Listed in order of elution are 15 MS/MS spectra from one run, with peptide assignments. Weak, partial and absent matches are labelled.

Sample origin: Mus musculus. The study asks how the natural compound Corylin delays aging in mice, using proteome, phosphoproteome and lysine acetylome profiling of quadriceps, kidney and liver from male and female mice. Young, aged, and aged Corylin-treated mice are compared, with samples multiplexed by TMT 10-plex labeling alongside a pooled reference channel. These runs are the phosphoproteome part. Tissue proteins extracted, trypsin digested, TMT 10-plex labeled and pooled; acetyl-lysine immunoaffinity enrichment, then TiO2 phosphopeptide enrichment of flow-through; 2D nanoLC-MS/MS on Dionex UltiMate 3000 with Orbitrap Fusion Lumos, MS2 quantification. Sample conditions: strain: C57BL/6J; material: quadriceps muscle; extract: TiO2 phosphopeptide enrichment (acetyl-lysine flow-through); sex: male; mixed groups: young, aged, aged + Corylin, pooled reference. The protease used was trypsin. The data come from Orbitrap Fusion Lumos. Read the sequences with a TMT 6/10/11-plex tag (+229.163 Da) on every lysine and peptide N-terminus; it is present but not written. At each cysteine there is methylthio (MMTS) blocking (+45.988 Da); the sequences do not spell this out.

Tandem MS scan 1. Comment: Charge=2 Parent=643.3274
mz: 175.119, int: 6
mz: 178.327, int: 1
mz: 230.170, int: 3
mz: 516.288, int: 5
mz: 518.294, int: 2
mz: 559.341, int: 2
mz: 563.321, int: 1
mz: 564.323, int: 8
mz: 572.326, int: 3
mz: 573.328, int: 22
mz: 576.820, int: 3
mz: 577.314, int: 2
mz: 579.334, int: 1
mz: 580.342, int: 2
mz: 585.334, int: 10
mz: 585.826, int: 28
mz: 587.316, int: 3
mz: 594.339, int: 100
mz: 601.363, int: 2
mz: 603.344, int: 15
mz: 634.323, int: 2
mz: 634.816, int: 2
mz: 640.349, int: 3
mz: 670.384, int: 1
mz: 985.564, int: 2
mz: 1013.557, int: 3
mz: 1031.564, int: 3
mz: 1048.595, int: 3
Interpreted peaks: p-H3PO4²⁺ 594.339 | y1 175.119 | b7-H3PO4 1013.557 | whole tag 230.170 | y5-H3PO4 587.316 | p-NH3²⁺ 634.816 | y4 518.294 | p-H2O²⁺ 634.323 | b3 601.363 | b4-H3PO4 670.384
Top candidate: SQRS(ph)LTER
How sure: more likely than not

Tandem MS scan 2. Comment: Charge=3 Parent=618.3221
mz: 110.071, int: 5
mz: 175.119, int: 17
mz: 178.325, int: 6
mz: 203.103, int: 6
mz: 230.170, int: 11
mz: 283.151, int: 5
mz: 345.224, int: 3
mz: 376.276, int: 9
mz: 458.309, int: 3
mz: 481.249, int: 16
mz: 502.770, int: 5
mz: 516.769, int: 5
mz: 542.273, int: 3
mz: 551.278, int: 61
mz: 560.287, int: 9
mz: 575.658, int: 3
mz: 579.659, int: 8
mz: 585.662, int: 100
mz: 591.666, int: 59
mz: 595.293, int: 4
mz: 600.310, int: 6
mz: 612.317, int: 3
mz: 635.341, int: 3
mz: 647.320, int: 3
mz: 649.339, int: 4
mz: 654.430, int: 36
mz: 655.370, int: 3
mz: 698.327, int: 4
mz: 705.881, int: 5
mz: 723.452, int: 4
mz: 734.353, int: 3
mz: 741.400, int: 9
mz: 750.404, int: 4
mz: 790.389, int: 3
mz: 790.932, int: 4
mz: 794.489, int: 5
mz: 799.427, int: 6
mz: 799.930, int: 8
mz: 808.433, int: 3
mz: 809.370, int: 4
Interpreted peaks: p-H3PO4³⁺ 585.662 | b10-H3PO4²⁺ 551.278 | y6 654.430 | y1 175.119 | b8²⁺ 481.249 | whole tag 230.170 | b14-H3PO4²⁺ 741.400 | b4 560.287 | y8-H3PO4 794.489 | b13-H3PO4²⁺ 705.881 | b9²⁺ 516.769 | b12-H3PO4²⁺ 649.339 | b12²⁺ 698.327 | y7-H3PO4 723.452 | b15-H3PO4²⁺ 790.932 | y4 458.309 | b4-H2O 542.273 | y3 345.224 | b5 647.320 | b6 734.353 | p-H2O³⁺ 612.317 | y14-H3PO4²⁺ 655.370 | b14²⁺ 790.389
Top candidate: SEGGSSARAS(ph)PVLAVR
How sure: almost certain
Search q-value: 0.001; Specificity: one end was not made by the enzyme; Order not fixed by the main ion series: S1-G4, A7-R8, P11-V12

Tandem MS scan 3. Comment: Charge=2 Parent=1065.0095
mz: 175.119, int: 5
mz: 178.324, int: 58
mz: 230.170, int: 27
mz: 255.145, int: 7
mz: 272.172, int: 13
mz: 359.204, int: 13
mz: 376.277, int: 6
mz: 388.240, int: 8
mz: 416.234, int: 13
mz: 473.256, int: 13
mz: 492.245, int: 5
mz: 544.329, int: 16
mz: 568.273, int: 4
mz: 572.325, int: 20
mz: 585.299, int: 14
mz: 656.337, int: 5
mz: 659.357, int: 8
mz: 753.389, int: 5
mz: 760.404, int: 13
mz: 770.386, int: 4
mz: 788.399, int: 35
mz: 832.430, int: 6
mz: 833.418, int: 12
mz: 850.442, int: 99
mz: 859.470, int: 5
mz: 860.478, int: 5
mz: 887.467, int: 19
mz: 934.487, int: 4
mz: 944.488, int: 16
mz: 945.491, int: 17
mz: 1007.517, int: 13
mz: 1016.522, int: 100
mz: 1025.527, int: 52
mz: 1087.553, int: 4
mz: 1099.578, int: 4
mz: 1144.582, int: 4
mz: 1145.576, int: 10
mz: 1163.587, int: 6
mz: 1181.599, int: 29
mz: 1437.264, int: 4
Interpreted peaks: y8 850.442 | whole tag 230.170 | b4 572.325 | a4 544.329 | y5 585.299 | y2 272.172 | b2 416.234 | b3 473.256 | y3 359.204 | y8-NH3 833.418 | y12-H3PO4 isotope 1145.576 | a2 388.240 | b5 659.357 | y2-NH3 255.145 | y8-H2O 832.430 | y7 753.389 | y1 175.119 | y6 656.337 | int. PPAPE 492.245 | b6-NH3 770.386 | y12-H3PO4 1144.582 | y5-NH3 568.273 | y11-H3PO4 1087.553
Top candidate: GEGVSQVGPGT(ph)PPAPESPR via the M+1 peak
How sure: about even
Next best: GEGVS(ph)Q(deam)VGPGTPPAPESPR (about even)

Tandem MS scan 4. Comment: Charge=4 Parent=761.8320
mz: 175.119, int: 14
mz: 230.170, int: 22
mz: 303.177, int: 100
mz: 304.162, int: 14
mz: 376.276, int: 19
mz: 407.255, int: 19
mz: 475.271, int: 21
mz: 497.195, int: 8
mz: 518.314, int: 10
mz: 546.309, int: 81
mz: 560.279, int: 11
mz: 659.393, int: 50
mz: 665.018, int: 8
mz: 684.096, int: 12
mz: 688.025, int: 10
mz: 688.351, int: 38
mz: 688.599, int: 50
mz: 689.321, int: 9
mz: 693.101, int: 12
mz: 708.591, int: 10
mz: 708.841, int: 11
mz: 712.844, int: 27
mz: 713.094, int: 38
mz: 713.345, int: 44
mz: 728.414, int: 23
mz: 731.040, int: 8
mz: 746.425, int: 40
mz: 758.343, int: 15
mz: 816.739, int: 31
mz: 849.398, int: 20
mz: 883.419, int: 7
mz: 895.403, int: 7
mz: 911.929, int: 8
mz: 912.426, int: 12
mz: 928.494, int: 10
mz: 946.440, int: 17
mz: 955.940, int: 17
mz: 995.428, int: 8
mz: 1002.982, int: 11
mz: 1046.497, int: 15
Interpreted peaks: y2 303.177 | b4 546.309 | b5 659.393 | b6 746.425 | b6-H2O 728.414 | whole tag 230.170 | b3 475.271 | y7-H3PO4 758.343 | y1 175.119 | y5 560.279 | a4 518.314 | y6 689.321 | y8²⁺ 497.195 | y8-H3PO4 895.403
Top candidate: SASALSIS(ph)GGEEKS(ph)EHS(ph)EAADQR
How sure: more likely than not

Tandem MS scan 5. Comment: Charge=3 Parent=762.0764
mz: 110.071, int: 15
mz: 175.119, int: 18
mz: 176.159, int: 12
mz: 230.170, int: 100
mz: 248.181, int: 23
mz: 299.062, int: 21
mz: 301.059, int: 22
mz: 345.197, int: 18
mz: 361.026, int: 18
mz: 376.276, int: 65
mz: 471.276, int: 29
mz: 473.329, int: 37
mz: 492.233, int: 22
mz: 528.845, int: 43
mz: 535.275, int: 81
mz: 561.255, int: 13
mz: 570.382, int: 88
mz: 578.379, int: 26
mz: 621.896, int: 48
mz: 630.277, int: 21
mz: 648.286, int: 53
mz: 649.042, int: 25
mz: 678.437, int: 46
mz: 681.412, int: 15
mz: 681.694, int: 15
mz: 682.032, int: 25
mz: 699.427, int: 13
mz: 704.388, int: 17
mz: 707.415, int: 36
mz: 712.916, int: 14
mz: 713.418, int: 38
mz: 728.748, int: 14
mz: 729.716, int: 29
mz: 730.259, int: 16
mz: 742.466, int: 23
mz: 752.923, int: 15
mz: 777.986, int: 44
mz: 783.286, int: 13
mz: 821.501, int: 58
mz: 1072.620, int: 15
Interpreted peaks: whole tag 230.170 | y3 570.382 | y1 376.276 | y11²⁺ 821.501 | y7²⁺ 621.896 | y8²⁺ 678.437 | y10²⁺ 777.986 | y5²⁺ 528.845 | y2 473.329 | y6²⁺ 578.379 | y9²⁺ 742.466 | b2 492.233 | b1 345.197 | y4-H2O 681.412 | y4 699.427
Top candidate: DM(ox)CSAQLSVKEPPK via the M+2 peak
How sure: almost certain
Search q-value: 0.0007; Order not fixed by the main ion series: none

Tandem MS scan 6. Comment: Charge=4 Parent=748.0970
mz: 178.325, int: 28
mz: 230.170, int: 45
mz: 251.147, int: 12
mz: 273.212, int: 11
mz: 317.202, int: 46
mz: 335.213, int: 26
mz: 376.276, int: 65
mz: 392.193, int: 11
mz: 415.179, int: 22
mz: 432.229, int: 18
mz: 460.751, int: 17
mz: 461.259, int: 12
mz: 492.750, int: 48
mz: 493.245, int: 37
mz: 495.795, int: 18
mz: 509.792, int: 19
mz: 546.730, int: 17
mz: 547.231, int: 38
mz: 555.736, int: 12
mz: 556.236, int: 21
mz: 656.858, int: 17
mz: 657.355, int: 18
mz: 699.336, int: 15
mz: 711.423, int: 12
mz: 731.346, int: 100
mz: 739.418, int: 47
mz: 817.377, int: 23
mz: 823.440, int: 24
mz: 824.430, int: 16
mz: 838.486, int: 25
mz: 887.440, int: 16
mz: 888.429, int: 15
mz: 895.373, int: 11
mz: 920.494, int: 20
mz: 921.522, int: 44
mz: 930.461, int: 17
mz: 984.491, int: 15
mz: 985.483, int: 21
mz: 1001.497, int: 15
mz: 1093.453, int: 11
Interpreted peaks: y9²⁺ 492.750 | b5 739.418 | a1 317.202 | whole tag 230.170 | b7-H3PO4 921.522 | b6 838.486 | y8-CH4SO 823.440 | y9-CH4SO 920.494 | b2 432.229 | y9-CH4SO²⁺ 460.751 | y8 887.440 | y9 984.491 | b7-H2O 1001.497 | a5 711.423
Top candidate: DSPPLVT(ph)PPQS(ph)PPSSQPPAM(ox)TQAPR via the M+1 peak
How sure: about even
Next best: DSPPLVT(ph)PPQ(deam)S(ph)PPSSQPPAM(ox)TQAPR (less likely); DSPPLVT(ph)PPQS(ph)PPSSQ(deam)PPAM(ox)TQAPR (less likely); DSPPLVT(ph)PPQSPPS(ph)SQPPAM(ox)TQAPR via the M+1 peak (less likely)

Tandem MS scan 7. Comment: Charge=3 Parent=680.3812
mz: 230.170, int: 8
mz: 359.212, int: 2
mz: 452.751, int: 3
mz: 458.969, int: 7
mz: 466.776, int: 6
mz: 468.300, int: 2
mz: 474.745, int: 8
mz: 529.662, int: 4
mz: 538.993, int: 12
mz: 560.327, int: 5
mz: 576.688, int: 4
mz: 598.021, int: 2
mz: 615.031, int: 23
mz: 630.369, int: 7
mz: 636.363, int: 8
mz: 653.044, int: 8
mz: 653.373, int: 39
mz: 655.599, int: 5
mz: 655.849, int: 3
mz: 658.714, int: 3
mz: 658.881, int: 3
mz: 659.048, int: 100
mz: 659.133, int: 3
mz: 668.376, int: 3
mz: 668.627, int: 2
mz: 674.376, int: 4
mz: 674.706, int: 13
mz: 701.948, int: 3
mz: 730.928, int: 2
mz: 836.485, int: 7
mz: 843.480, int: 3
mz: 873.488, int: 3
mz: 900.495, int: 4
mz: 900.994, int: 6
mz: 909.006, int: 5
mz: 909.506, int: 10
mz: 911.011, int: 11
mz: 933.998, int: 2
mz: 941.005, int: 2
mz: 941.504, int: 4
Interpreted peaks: p-NH3³⁺ isotope 674.706 | whole tag 230.170 | b4²⁺ 466.776 | p-NH3³⁺ 674.376
Top candidate: TKDELLHWT(ph)K via the M+1 peak
How sure: less likely
Next best: HRKEGSHGLSM(ox)LGR (less likely)
Another sequence also explains some of the peaks.

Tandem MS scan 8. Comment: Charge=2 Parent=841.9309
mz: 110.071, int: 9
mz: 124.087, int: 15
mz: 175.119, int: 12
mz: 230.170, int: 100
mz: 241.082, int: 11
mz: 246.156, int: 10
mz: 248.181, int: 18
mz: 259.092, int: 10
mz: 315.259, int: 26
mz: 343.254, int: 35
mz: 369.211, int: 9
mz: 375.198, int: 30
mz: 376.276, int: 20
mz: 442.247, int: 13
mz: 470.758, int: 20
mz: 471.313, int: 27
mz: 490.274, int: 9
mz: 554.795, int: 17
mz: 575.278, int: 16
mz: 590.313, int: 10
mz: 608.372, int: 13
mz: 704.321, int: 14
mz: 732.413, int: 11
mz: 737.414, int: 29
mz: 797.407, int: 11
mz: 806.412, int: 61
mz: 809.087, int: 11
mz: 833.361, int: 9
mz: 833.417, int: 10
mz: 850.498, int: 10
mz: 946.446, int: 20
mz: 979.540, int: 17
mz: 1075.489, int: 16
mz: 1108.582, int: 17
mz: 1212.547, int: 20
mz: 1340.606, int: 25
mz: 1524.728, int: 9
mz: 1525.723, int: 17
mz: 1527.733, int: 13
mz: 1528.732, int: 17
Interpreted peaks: whole tag 230.170 | b1 343.254 | y3 375.198 | b4 737.414 | b2 471.313 | a1 315.259 | y11 1340.606 | y8 946.446 | y10 1212.547 | b7 1108.582 | b6 979.540 | b7²⁺ 554.795 | y5 575.278 | y9 1075.489 | y6 704.321 | b3 608.372 | int. EE-H2O 241.082 | b11²⁺ 797.407 | y2 246.156 | p-NH3²⁺ 833.417 | b8²⁺ 590.313 | b5 850.498 | int. EE 259.092 | Imm-H 110.071 | y7 833.361 | b6²⁺ 490.274
Top candidate: IQHELEEAEERA
How sure: about even
Next best: LQHELEEAEERA (about even)
The sequence fits with Ile and with Leu.

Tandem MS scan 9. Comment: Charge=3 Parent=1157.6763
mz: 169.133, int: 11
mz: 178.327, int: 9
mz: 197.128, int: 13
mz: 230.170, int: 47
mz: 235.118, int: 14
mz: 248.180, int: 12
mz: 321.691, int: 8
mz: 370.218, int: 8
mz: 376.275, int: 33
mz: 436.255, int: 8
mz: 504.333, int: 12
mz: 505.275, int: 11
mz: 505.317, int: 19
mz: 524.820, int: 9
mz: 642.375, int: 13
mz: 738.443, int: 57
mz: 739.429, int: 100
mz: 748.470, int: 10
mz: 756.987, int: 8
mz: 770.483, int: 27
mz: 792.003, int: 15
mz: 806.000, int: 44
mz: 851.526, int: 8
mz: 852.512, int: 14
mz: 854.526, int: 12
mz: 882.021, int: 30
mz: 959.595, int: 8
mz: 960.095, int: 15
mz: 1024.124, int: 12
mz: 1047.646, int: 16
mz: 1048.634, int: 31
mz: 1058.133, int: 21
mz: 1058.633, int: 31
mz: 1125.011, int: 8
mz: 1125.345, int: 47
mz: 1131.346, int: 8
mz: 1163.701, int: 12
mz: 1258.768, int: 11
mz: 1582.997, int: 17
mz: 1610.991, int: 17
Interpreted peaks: y4 739.429 | whole tag 230.170 | b11²⁺ 806.000 | y1 376.275 | y7 1048.634 | b16-H3PO4²⁺ isotope 1058.633 | y14-H3PO4²⁺ 882.021 | b10²⁺ 770.483 | b16-H3PO4²⁺ 1058.133 | y2 505.317 | a11 1582.997 | b11 1610.991 | b14²⁺ isotope 960.095 | y5 852.512 | int. PH 235.118 | y3 642.375 | int. PV 197.128 | b12²⁺ 854.526 | y9 1258.768 | int. PV-CO 169.133 | y7²⁺ 524.820 | y4²⁺ 370.218 | int. PPIQ 436.255 | p-H3PO4³⁺ 1125.011 | y3²⁺ 321.691 | b14²⁺ 959.595
Top candidate: SKRPIPISTTAPPIQS(ph)PLPVIPHQ(deam)K
How sure: highly likely
Order not fixed by the main ion series: S1-T10, P13-I14, Q15-S16, P17-L18, P19-V20

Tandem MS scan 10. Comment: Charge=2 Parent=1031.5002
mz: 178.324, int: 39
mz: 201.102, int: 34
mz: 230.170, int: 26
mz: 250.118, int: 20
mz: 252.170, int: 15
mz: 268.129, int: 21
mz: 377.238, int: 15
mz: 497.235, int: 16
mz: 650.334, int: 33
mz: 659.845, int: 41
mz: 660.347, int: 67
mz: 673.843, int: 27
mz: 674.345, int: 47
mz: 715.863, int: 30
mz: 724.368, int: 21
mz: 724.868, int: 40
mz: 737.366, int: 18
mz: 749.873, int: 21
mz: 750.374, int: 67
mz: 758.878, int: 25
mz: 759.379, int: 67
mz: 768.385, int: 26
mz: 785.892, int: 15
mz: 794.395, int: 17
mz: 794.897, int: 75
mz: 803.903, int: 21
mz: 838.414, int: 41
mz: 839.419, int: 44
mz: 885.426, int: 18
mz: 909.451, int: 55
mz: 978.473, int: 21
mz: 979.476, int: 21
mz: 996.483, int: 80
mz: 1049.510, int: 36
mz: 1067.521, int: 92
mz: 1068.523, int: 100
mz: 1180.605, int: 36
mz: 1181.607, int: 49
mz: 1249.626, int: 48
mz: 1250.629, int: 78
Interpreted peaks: b9 isotope 1068.523 | b9 1067.521 | b8 996.483 | b7 909.451 | b10 isotope 1181.607 | b11-H3PO4 1249.626 | b6 isotope 839.419 | b6 838.414 | b9-H2O 1049.510 | b10 1180.605 | b4 650.334 | whole tag 230.170 | b8-H2O isotope 979.476 | b8-H2O 978.473 | b1 377.238
Top candidate: FSGETSASALS(ph)PTSAAIVG
How sure: highly likely
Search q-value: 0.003; Specificity: one end was not made by the enzyme; Order not fixed by the main ion series: S2-E4, T5-S6, S11-G19

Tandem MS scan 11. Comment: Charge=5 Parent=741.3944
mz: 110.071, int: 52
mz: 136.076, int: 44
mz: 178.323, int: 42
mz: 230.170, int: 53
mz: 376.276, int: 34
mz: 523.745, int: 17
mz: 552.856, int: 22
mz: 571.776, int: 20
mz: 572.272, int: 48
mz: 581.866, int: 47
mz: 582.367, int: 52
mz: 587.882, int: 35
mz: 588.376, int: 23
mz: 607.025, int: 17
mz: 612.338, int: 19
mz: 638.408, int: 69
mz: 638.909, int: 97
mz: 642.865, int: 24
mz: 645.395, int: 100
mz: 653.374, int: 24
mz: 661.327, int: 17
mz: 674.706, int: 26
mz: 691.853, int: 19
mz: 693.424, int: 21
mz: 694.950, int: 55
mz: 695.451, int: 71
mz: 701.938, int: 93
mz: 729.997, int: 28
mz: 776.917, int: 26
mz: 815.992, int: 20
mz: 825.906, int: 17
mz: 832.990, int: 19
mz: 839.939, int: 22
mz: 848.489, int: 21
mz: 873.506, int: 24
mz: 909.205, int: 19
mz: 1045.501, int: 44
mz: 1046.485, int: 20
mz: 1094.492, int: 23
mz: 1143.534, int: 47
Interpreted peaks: y7²⁺ 645.395 | y8²⁺ 701.938 | whole tag 230.170 | Imm-Y 136.076 | b17-H3PO4²⁺ 1045.501 | y6²⁺ 587.882 | y1 376.276 | b17³⁺ 729.997 | b12-H3PO4²⁺ 776.917 | y11²⁺ 873.506 | b17²⁺ 1094.492 | y8-NH3²⁺ 693.424 | y10²⁺ 815.992 | b9-H3PO4²⁺ 612.338 | b12²⁺ 825.906 | b9²⁺ 661.327
Top candidate: LRPS(ph)RSAEDLTDGSYDDILN(deam)AEQLKK
How sure: about even
Next best: LRPS(ph)RSAEDLTDGSYDDILNAEQ(deam)LKK (less likely); LRPSRS(ph)AEDLTDGSYDDILNAEQLKK via the M+1 peak (less likely); LRPS(ph)RSAEDLTDGSYDDILNAEQLKK via the M+1 peak (less likely)

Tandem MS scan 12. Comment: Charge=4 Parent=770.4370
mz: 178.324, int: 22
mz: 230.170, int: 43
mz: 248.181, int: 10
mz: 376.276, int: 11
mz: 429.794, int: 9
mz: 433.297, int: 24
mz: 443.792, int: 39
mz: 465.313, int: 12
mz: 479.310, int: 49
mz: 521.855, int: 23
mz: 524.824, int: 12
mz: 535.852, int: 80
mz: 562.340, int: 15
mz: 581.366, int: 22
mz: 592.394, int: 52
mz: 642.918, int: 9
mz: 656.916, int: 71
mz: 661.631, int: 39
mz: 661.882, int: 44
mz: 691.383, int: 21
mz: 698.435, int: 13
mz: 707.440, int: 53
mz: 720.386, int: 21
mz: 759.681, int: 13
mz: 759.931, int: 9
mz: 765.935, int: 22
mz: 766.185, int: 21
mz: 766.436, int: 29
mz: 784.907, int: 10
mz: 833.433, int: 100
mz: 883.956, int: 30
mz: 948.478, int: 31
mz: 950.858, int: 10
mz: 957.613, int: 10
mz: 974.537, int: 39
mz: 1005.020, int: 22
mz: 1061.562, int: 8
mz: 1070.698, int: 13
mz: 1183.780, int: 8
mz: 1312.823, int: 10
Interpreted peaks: y10²⁺ 833.433 | b6²⁺ 535.852 | b8²⁺ 656.916 | b9²⁺ 707.440 | b7²⁺ 592.394 | b5²⁺ 479.310 | whole tag 230.170 | b4²⁺ 443.792 | y12²⁺ 948.478 | y11²⁺ 883.956 | p-NH3⁴⁺ isotope 766.436 | y2 433.297 | y13²⁺ 1005.020 | y6²⁺ 581.366 | p-H2O⁴⁺ 765.935 | y8²⁺ 720.386 | y4 691.383 | p-NH3⁴⁺ 766.185 | y3 562.340 | b9-H2O²⁺ 698.435 | b6 1070.698 | y5²⁺ 524.824 | y1 376.276 | b5 957.613 | b8 1312.823 | y9²⁺ 784.907 | y14²⁺ 1061.562 | b7 1183.780
Top candidate: LKGEALLQ(deam)TPECEIKEEGK
How sure: almost certain
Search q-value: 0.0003; Order not fixed by the main ion series: L1-E4, C12-E13

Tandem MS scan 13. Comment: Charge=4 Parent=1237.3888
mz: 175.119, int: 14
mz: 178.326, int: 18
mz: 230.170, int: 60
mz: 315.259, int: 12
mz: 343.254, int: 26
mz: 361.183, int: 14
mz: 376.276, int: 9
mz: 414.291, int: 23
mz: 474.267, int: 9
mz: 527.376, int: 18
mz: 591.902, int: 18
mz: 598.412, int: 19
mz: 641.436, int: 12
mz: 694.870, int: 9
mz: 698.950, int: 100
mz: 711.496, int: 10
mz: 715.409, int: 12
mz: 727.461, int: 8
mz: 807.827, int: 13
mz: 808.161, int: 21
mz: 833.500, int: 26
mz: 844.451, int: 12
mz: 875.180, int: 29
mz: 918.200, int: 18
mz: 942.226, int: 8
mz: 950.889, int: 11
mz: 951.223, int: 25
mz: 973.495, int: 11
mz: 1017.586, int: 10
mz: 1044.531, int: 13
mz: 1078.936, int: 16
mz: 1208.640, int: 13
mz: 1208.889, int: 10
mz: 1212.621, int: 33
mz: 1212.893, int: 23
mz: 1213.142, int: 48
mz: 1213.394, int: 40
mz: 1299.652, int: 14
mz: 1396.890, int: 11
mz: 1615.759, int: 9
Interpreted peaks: b9²⁺ 698.950 | whole tag 230.170 | y11 1212.621 | b19³⁺ 875.180 | b12²⁺ 833.500 | b1 343.254 | b21³⁺ isotope 951.223 | b2 414.291 | b17³⁺ isotope 808.161 | b4 598.412 | b7²⁺ 591.902 | b3 527.376 | y1 175.119 | y3 361.183 | y12 1299.652 | y9 1044.531 | b17³⁺ 807.827 | a1 315.259 | y6 715.409 | y7 844.451 | b8²⁺ 641.436 | y8 973.495 | b21³⁺ 950.889 | b9 1396.890 | b5 711.496 | y4 474.267 | b10²⁺ 727.461
Top candidate: IALALNKVDGPDVALKDSDQVAQS(ph)DGEESPAAEEQLLGER via the M+1 peak
How sure: about even
Next best: IALALNKVDGPDVALKDS(ph)DQVAQSDGEESPAAEEQLLGER via the M+1 peak (about even); IALALNKVDGPDVALKDSDQVAQSDGEES(ph)PAAEEQLLGER via the M+1 peak (less likely)
Positional isomers that this scan does not fully resolve.

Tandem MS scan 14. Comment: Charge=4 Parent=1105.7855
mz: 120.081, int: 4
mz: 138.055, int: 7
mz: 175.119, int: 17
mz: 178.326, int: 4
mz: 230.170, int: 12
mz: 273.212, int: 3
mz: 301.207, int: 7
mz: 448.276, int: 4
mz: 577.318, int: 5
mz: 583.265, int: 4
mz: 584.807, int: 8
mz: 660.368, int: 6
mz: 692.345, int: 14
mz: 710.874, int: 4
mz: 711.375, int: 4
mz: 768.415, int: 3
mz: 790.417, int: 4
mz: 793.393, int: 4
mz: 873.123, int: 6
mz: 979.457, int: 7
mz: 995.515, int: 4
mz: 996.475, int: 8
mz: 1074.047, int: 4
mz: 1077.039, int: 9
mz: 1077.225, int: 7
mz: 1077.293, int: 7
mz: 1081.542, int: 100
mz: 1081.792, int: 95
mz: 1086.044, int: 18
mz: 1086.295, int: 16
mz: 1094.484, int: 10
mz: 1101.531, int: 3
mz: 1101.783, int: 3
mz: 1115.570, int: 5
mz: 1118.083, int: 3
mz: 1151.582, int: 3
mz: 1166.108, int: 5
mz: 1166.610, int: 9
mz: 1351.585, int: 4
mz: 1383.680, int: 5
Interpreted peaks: y1 175.119 | b4 692.345 | whole tag 230.170 | b8 1094.484 | y23-H3PO4²⁺ isotope 1166.610 | b16²⁺ 996.475 | y11-H3PO4²⁺ 584.807 | b1 301.207 | b7 979.457 | y6 660.368 | b3 577.318 | y23-H3PO4²⁺ 1166.108 | b11 1351.585 | b2 448.276 | b5 793.393 | y20-H3PO4²⁺ 995.515 | Imm-F 120.081 | a1 273.212 | p-NH3⁴⁺ isotope 1101.783 | p-NH3⁴⁺ 1101.531
Top candidate: AFEDTADDAGELIEERPPFPAATAPLAQ(deam)PERGS(ph)LGSLDR
How sure: about even
Next best: AFEDTADDAGELIEERPPFPAATAPLAQPERGS(ph)LGSLDR via the M+1 peak (less likely)
The 1 Da shift has two readings: isotope or deamidation.

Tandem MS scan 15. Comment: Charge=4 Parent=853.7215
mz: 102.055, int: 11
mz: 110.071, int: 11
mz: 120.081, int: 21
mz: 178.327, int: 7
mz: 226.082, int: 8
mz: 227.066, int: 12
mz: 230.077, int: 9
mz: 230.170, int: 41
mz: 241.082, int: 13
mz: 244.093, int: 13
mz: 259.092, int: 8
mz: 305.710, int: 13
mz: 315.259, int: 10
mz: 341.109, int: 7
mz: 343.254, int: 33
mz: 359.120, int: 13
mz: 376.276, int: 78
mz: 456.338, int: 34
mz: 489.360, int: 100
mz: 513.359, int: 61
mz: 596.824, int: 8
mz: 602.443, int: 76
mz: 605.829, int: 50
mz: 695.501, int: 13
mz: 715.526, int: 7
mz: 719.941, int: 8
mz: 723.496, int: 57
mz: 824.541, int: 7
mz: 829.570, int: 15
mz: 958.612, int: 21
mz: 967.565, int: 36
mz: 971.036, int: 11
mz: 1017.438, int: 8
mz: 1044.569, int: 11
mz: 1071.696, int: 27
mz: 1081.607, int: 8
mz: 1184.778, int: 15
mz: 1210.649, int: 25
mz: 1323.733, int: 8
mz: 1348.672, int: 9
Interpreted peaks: y2 489.360 | y1 376.276 | y3 602.443 | b3 513.359 | b5 723.496 | whole tag 230.170 | b7 967.565 | b2 456.338 | b1 343.254 | y7 1071.696 | b9 1210.649 | Imm-F 120.081 | y6 958.612 | y5 829.570 | y8 1184.778 | int. EDN 359.120 | int. NE 244.093 | a5 695.501 | Imm-E 102.055 | Imm-H 110.071 | y15²⁺ 1044.569 | y14²⁺ 971.036 | a1 315.259 | b21²⁺ 1348.672 | int. DN 230.077 | b8 1081.607 | b10 1323.733 | int. NE-H2O 226.082 | y4 715.526 | int. EDN-H2O 341.109
Top candidate: IIGPLEDNELFNQDDFHLLENIILK via the M+1 peak
How sure: almost certain
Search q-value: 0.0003; Order not fixed by the main ion series: P4-L5, E6-D7, N12-H17